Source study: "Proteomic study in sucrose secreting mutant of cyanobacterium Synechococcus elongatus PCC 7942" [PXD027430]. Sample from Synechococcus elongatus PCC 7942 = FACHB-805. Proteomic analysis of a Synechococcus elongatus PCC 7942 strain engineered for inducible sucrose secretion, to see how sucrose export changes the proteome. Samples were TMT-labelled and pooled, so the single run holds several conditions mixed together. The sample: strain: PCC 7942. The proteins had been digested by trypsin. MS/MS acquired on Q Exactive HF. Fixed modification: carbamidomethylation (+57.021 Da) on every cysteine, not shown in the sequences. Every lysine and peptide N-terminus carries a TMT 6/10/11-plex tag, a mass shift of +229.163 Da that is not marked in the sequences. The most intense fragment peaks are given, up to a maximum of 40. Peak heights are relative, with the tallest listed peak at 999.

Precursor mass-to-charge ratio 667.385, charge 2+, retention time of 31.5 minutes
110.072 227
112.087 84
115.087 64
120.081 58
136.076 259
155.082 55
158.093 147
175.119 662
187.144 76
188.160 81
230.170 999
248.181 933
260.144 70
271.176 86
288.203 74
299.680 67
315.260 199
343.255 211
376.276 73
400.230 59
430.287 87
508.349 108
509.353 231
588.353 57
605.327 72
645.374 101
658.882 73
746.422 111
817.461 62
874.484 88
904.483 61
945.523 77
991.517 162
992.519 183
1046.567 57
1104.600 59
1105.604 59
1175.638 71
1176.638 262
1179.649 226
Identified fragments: [(112.087, "imm R-NH3"), (158.093, "y1-NH3"), (175.119, "y1"), (230.170, "whole tag"), (271.176, "y2-NH3"), (288.203, "y2"), (315.260, "a1"), (343.255, "b1"), (430.287, "b2"), (588.353, "b4"), (645.374, "b5"), (746.422, "b6"), (817.461, "b7"), (874.484, "b8"), (904.483, "y10"), (945.523, "b9"), (991.517, "y11"), (992.519, "y11+i"), (1046.567, "b10")]
Rank 1: LSGTGTAGATLR
Est. probability: 99%
Other contenders: -
Mods: only the fixed ones; Elemental formula: C53[13C]4H101N16[15N]O19; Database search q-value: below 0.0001; Source protein: phosphoglucomutase (alpha-D-glucose-1,6-bisphosphate-dependent) (Synpcc7942_0156, Q31RY1); Residues: 485-496; Species: Synechococcus elongatus